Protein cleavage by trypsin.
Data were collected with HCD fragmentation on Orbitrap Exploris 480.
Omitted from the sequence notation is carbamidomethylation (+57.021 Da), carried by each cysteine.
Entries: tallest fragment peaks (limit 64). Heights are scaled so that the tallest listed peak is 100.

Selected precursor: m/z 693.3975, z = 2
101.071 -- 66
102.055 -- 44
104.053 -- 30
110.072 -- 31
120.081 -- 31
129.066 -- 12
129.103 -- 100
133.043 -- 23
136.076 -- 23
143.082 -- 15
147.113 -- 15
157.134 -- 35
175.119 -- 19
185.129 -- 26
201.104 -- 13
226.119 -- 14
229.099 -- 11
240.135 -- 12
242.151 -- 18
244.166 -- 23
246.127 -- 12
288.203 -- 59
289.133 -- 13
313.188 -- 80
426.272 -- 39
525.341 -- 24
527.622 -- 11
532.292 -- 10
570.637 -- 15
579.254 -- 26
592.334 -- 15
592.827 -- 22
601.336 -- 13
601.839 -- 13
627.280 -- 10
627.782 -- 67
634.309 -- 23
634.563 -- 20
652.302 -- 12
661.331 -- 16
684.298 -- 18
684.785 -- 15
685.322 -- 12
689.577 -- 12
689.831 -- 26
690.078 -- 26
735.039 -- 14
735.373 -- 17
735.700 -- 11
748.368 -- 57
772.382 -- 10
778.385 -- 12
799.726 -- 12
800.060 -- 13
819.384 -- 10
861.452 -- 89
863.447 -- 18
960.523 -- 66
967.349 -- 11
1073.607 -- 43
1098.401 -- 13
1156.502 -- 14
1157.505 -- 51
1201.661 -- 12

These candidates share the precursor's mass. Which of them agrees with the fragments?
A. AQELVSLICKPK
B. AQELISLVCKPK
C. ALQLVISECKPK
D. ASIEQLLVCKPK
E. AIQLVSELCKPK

ALQLVISECKPK, listed as C. b and y ions that find a matching peak: 3 for A, 3 for B, 14 for C, 3 for D and 12 for E.

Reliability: almost certain, 99%
Fragment assignments:
y1	147.113
y2	244.166
y4	532.292
y5	661.331
y6	748.368
y7	861.452
y8	960.523
y9	1073.607
y10	1201.661
y10(2+)	601.336
b2	185.129
b3	313.188
b4	426.272
b5	525.341
y1-H2O	129.103
y10-H2O(2+)	592.334
y10-NH3(2+)	592.827
a2	157.134
immonium Q	101.071
immonium E	102.055
immonium C(cam)	133.043
y10(2+) isotope	601.839